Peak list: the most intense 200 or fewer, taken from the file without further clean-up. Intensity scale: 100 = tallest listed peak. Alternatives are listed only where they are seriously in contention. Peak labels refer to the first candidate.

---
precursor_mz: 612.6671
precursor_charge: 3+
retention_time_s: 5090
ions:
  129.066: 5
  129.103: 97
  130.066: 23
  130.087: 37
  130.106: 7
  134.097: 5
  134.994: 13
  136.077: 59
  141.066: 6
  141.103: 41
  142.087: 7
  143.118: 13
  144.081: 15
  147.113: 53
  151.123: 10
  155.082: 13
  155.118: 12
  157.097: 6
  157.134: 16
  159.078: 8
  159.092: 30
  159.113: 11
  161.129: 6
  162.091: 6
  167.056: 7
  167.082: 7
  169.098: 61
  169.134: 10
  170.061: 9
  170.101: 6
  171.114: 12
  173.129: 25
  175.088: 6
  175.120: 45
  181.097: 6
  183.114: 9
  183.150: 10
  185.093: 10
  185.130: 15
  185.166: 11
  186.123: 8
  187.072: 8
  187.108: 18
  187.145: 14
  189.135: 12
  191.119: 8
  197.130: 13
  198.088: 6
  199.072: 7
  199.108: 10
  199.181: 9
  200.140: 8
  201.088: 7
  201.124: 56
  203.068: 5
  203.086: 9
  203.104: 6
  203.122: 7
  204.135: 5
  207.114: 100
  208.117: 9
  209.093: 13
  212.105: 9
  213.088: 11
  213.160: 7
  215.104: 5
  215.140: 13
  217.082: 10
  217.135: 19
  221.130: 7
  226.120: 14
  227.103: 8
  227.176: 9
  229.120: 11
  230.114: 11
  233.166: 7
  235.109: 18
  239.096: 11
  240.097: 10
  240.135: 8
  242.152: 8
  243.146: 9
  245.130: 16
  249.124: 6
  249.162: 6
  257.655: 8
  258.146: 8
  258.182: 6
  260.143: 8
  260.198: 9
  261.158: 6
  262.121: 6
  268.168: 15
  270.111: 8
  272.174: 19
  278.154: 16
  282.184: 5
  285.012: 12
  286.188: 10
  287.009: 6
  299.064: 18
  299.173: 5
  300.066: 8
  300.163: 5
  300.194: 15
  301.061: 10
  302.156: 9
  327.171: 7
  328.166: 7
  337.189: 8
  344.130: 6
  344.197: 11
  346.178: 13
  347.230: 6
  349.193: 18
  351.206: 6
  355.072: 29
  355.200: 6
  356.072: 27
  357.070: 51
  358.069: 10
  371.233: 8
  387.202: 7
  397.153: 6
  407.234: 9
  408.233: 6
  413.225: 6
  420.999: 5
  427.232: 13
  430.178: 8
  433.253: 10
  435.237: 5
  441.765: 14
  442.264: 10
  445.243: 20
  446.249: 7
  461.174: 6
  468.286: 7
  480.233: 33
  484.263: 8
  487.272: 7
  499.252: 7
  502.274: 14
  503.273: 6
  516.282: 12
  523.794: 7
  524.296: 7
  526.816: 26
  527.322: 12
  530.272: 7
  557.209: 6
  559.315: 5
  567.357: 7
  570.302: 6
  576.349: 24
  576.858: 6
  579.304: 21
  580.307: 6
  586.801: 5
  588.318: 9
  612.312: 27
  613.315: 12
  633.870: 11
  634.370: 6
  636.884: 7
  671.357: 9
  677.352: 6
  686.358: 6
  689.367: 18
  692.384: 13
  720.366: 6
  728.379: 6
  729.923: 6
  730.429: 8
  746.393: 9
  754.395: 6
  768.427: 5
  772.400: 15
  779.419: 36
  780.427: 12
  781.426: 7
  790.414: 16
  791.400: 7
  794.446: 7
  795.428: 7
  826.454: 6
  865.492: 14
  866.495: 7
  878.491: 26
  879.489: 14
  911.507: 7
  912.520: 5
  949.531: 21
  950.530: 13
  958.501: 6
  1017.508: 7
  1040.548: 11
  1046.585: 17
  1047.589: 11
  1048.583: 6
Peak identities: 129.10 y1-18 | 147.11 y1 | 130.09 y1-17 | 779.42 y7 | 480.23 y4 | 878.49 y8 | 579.30 y5 | 949.53 y9 | 445.24 b4 | 349.19 y3 | 689.37 b6 | 1046.59 y10 | 790.41 b7 | 278.15 y2 | 772.40 b7-18 | 268.17 int(PAV) | 300.19 int(VSL) | 879.49 y8 isotope | 226.12 b2-17 | 950.53 y9 isotope | 692.38 y6 | 346.18 int(TPF) | 427.23 b4-18 | 780.43 y7 isotope | 344.20 b3 | 1047.59 y10 isotope | 1040.55 b10-17 | 302.16 int(VMA) | 243.15 b2 | 671.36 b6-18 | 258.15 int(AVS) | 240.14 int(AVS-18) | 371.23 int(AVSL) | 260.14 y2-18 | 468.29 int(PAVSL) | 523.79 y10^2+ | 524.30 y10^2+ isotope | 387.20 b7-17^2+ | 446.25 b4 isotope | 781.43 y7 2nd isotope | 328.17 int(TPF-18) | 130.11 y1-18 isotope | 567.36 int(PAVSLV) | 327.17 b3-17 | 958.50 b9 | 355.20 int(PAVS) | 580.31 y5 isotope | 435.24 b8-18^2+ | 282.18 int(VSL-18)
Sequences that fit:
1. NKTTPFTPAVSLVMAMK | 99%
Modifications: none; Precursor error: +6.0 ppm; Bonds covered: 14 of 16; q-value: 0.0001; Precursor neutral mass: 1834.979 Da

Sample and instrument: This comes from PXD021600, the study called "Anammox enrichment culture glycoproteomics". Species in the dataset: Candidatus Kuenenia stuttgartensis and Candidatus Brocadia sapporoensis. Recorded for this sample: material: enrichment culture biomass. Enzyme: trypsin. Acquired on Q Exactive with HCD.